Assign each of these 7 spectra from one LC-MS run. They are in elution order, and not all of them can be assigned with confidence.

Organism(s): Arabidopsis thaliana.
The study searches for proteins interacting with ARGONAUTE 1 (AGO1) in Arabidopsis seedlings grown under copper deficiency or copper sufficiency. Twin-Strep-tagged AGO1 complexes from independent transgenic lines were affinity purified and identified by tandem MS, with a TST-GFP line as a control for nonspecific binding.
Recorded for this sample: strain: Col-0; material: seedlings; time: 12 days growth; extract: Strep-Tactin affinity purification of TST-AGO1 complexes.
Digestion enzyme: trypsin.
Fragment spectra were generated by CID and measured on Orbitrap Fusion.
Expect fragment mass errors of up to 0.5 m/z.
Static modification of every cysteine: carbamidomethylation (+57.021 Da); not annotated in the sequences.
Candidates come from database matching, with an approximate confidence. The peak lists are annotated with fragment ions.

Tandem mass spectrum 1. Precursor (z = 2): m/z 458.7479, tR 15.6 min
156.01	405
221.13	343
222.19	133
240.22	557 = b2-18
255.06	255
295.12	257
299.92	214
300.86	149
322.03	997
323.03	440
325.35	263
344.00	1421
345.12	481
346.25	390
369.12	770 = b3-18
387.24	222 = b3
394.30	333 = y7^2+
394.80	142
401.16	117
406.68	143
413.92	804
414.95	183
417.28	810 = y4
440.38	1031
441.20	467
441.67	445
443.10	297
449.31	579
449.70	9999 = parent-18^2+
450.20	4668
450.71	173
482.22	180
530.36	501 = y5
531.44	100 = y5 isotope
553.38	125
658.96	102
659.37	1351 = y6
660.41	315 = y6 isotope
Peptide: EKELANGR
ID confidence: 99%
Other possibilities: none

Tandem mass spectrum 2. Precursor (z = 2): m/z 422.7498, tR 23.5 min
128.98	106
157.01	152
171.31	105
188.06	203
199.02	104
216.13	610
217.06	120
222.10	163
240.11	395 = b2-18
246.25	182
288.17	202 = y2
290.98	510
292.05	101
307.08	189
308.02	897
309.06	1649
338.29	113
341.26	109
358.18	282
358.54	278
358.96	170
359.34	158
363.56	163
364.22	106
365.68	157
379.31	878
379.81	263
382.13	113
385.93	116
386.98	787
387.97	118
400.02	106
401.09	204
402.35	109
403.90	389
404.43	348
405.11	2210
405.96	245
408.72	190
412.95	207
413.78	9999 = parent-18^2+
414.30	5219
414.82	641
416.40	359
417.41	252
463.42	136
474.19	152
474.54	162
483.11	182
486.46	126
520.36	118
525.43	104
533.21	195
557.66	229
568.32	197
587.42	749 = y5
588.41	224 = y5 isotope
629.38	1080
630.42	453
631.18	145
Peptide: KELDALR
ID confidence: 50%
Other possibilities: ESAVVALR (10%); anything else (40%)

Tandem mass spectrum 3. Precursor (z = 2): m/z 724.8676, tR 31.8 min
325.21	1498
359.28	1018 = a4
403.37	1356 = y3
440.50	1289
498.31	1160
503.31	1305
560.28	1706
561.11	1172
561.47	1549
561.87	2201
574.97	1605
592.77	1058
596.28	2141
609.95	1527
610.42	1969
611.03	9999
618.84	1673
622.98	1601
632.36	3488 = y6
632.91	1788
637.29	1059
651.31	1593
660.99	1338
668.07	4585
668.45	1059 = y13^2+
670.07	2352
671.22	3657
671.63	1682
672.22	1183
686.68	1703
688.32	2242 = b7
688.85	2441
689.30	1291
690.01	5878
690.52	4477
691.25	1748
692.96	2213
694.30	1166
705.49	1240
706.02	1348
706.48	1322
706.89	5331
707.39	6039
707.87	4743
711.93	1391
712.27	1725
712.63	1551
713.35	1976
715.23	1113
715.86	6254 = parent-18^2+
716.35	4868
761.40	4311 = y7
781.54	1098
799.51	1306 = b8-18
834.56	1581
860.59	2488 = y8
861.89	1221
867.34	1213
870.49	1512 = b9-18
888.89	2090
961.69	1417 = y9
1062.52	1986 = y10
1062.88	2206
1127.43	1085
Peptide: LGSETTVEAGTVER
ID confidence: 99%
Other possibilities: none

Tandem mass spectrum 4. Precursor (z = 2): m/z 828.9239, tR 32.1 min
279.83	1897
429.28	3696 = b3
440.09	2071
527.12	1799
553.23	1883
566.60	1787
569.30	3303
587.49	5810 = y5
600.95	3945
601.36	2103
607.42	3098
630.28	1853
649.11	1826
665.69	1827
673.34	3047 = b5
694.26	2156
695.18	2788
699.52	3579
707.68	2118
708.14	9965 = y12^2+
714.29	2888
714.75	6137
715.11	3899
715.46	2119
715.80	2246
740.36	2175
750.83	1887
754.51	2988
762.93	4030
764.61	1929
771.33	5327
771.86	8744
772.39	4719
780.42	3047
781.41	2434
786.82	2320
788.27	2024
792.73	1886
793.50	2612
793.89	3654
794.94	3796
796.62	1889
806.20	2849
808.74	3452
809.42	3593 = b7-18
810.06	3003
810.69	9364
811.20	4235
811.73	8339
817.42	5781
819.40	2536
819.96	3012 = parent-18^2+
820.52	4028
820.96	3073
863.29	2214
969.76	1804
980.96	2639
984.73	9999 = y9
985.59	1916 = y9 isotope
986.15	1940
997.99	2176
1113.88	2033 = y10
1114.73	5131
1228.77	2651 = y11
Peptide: NKWDEPGKDGEIIR
ID confidence: 90%
Other possibilities: none

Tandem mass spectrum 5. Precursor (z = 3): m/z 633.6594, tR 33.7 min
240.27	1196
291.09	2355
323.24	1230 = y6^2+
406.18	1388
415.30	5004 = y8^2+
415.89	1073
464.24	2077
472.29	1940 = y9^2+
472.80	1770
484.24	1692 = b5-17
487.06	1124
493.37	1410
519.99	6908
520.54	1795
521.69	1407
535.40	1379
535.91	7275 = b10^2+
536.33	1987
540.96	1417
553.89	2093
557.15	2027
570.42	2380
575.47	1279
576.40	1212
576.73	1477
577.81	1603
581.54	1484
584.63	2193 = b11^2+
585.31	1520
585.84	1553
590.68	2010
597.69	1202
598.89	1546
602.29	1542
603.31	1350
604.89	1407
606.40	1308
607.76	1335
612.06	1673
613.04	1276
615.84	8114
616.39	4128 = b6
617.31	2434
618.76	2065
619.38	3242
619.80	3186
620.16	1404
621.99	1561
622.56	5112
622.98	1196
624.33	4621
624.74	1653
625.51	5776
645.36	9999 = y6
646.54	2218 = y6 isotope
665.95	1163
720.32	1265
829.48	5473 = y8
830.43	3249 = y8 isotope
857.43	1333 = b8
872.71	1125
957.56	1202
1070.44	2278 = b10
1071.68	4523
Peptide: GSDIKDLQVNPSPSAQSR
ID confidence: 90%
Other possibilities: none

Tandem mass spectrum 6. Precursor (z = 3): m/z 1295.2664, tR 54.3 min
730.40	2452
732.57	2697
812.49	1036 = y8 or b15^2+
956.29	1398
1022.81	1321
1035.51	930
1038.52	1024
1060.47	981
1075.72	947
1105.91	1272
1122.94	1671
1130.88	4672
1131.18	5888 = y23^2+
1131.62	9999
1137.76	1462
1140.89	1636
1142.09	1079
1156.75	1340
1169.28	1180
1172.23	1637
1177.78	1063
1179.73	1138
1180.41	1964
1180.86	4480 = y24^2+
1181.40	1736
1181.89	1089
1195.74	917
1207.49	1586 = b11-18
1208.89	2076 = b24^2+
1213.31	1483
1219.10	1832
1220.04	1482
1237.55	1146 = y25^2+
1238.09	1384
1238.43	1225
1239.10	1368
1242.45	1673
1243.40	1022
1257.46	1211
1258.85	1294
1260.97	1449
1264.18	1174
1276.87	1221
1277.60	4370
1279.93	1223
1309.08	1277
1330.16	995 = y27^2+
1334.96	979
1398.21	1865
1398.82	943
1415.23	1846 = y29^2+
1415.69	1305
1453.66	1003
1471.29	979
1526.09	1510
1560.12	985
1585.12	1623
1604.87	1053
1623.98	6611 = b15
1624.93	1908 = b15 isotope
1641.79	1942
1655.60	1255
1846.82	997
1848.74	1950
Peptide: AVYDQYGEEGLKGNVPPPNAATSGASYFSTGDGSSSFR
ID confidence: 60%
Other possibilities: anything else (40%)

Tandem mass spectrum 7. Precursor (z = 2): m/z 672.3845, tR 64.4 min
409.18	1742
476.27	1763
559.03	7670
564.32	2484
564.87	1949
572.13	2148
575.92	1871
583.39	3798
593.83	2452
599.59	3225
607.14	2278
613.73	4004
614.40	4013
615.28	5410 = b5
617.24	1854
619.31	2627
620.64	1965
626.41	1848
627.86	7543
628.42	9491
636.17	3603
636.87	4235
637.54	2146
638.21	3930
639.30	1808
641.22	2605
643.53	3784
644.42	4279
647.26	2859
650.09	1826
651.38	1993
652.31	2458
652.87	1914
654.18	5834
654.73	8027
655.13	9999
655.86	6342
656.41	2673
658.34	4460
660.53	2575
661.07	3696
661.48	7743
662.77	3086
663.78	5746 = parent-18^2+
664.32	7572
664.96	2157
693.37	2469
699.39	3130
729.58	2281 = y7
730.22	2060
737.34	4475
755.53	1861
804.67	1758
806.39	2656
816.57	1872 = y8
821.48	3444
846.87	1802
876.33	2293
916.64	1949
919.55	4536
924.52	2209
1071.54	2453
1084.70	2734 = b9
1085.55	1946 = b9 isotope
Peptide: VWEISEKLVGLA
ID confidence: 35%
Other possibilities: LWEVSEKLVGLA (25%); anything else (40%)